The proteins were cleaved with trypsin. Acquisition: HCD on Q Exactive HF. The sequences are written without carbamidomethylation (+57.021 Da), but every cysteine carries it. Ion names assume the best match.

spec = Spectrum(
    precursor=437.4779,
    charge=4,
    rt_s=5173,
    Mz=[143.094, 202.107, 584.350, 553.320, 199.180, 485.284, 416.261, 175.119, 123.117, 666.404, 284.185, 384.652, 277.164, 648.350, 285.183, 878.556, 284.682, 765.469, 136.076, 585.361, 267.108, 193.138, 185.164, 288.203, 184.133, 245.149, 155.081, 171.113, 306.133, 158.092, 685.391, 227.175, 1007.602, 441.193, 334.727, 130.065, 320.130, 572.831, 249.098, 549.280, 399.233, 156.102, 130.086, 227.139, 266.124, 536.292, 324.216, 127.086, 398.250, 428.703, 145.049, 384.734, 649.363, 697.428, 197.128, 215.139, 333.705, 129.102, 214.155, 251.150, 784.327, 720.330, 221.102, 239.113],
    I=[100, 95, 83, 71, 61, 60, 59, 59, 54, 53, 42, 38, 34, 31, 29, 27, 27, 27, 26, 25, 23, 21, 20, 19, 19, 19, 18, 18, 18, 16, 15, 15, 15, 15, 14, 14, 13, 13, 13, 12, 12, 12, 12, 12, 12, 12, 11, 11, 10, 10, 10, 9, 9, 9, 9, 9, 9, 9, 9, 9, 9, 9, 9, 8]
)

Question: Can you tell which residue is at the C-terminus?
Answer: Arginine, i.e. R.

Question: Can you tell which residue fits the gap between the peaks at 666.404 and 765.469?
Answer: That is a gap of 99.065, so it matches valine (V) (residue mass 99.068).

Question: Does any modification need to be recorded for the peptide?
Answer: Affirmative: oxidation on M5.

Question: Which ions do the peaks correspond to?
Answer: 158.092 [y1-NH3], 171.113 [a2], 175.119 [y1], 277.164 [y4++], 288.203 [y2], 333.705 [y5++], 398.250 [y3-H2O], 399.233 [y3-NH3], 416.261 [y3], 536.292 [y4-NH3], 553.320 [y4], 572.831 [y9++], 666.404 [y5], 765.469 [y6], 878.556 [y7], 1007.602 [y8]

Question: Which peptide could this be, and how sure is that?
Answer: TPGAM(ox)EHELVLHQLR
Conf.: secure, 98%

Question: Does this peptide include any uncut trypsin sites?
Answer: Zero.

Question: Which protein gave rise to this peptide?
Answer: Myosin-2 (Myh2, G3UW82), residues 687 to 701 (shared; other genes: 3).